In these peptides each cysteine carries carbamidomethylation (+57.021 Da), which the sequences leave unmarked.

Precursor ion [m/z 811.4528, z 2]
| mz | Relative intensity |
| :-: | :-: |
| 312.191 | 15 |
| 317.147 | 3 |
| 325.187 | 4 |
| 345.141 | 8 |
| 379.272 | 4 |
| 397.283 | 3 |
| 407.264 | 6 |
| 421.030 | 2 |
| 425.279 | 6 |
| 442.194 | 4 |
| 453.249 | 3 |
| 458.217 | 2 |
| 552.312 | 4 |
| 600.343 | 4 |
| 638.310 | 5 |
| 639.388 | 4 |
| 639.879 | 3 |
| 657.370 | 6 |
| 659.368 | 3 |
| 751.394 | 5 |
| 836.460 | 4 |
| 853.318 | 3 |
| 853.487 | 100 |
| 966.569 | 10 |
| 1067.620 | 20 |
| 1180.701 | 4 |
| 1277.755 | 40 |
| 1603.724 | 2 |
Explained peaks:
312.19	internal PIT
317.15	a4
345.14	b4
425.28	internal PITI
442.19	b5
600.34	y6
638.31	b7-H2O
639.39	y13(2+)
657.37	y7
751.39	b8-H2O
836.46	y9-NH3
853.49	y9
966.57	y10
1067.62	y11
1180.70	y12
1277.76	y13
Peptide: DTGAPITIPVGPGTLGR
Probability correct: 0.90
Competing matches: -
Modifications: none
Calculated mass: 1620.8835 Da
Mass error: +4.6 ppm
Matched intensity: 86%
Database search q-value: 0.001
Measured neutral mass: 1620.891 Da

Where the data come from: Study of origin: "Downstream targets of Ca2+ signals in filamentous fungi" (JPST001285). Recorded for this sample: organism: Aspergillus nidulans. Proteolytic enzyme: trypsin. Instrument used: Q Exactive. Fragmentation used: HCD.